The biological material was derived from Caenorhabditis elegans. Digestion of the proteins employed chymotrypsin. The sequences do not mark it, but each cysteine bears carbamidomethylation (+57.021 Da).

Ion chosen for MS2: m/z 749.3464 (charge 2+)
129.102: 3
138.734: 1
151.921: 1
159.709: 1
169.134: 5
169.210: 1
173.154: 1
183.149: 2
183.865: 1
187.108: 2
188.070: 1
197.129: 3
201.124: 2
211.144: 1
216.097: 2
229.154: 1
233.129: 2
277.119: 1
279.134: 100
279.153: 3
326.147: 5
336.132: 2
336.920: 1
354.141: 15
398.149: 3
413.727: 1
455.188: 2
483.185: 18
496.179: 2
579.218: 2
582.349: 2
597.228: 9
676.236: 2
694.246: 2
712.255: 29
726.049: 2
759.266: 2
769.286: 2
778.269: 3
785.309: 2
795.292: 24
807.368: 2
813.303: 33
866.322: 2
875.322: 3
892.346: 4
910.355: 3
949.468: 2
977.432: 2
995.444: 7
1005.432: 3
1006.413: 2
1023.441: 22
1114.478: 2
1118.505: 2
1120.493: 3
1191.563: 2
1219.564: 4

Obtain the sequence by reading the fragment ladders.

The precursor sits at m/z 749.3464 with charge 2+, so the neutral mass is 1496.678 Da.

b series, read from the N-terminus, starting from a proton (1.007):
b(n) 354.141: +353.134 = a stretch of undetermined residues
b(n) 483.185: +129.044 = E
b(n) 597.228: +114.043 = N
b(n) 712.255: +115.027 = D
b(n) 813.303: +101.048 = T
b(n) 910.355: +97.052 = P
b(n) 1023.441: +113.086 = L/I
b(n) 1120.493: +97.052 = P
b(n) 1219.564: +99.071 = V
The last b ion falls 260.11 short of MH+ minus water, which corresponds to a gap that could be L/I + M(+15.99), or P + Y

That gives (353.134 Da)ENDTPLPV(260.11 Da); these steps do not settle the rest. Mass does not tell L from I, so L stands for either.

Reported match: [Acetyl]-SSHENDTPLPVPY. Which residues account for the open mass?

[Acetyl]-SSH accounts for the 353.134 gap (calc. 353.134).
PY accounts for the 260.11 gap (calc. 260.116).
The whole peptide comes to 1496.678 Da, against 1496.678 measured.

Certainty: 99%
Matched peaks: 169.134 PV-28 internal | 183.149 PL-28 internal | 197.129 PV internal | 211.144 PL internal | 279.134 y2 | 326.147 a3 | 336.132 b3-18 | 354.141 b3 | 398.149 b7-18(2+) | 455.188 a4 | 483.185 b4 | 496.179 HEND internal | 579.218 b5-18 | 597.228 b5 | 694.246 b6-18 | 712.255 b6 | 785.309 a7 | 795.292 b7-18 | 813.303 b7 | 892.346 b8-18 | 910.355 b8 | 995.444 a9 | 1005.432 b9-18 | 1006.413 b9-17 | 1023.441 b9 | 1120.493 b10 | 1191.563 a11 | 1219.564 b11